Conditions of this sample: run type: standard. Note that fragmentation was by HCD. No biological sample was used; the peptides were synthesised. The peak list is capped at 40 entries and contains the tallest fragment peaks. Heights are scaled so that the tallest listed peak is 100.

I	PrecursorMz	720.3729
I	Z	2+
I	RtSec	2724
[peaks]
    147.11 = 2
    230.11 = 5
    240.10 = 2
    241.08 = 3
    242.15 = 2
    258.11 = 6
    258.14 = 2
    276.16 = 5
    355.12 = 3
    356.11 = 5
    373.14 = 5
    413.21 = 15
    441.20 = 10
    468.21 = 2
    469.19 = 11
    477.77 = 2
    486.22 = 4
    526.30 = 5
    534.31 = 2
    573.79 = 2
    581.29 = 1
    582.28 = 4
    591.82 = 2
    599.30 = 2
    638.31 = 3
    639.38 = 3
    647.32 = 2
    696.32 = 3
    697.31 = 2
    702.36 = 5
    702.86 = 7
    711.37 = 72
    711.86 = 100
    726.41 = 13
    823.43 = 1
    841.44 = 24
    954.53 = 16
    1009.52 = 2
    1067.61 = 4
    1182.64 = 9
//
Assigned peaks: y1 = 147.11, a2 = 230.11, b2-H2O = 240.10, b2-NH3 = 241.08, b2 = 258.11, y2-H2O = 258.14, y2 = 276.16, b3-H2O = 355.12, b3-NH3 = 356.11, b3 = 373.14, y3 = 413.21, b4-H2O = 468.21, b4-NH3 = 469.19, y8 2+ = 477.77, b4 = 486.22, y4 = 526.30, y9 2+ = 534.31, b10-H2O 2+ = 573.79, b5-H2O = 581.29, b5-NH3 = 582.28, y10 2+ = 591.82, b5 = 599.30, b11-H2O 2+ = 638.31, y5 = 639.38, b11 2+ = 647.32, b6-H2O = 696.32, b6-NH3 = 697.31, p-H2O 2+ = 711.37, p-NH3 2+ = 711.86, y6 = 726.41, y7-H2O = 823.43, y7 = 841.44, y8 = 954.53, b9-H2O = 1009.52, y9 = 1067.61, y10 = 1182.64
Possible sequences:
#1 QEDLLDSLIHEK (confidence 0.99)
Modifications: none | Theoretical neutral mass: 1438.7304 Da | Precursor mass error: +0.6 ppm | Intensity explained: 94% | Order not shown by the fragments: Q1-E2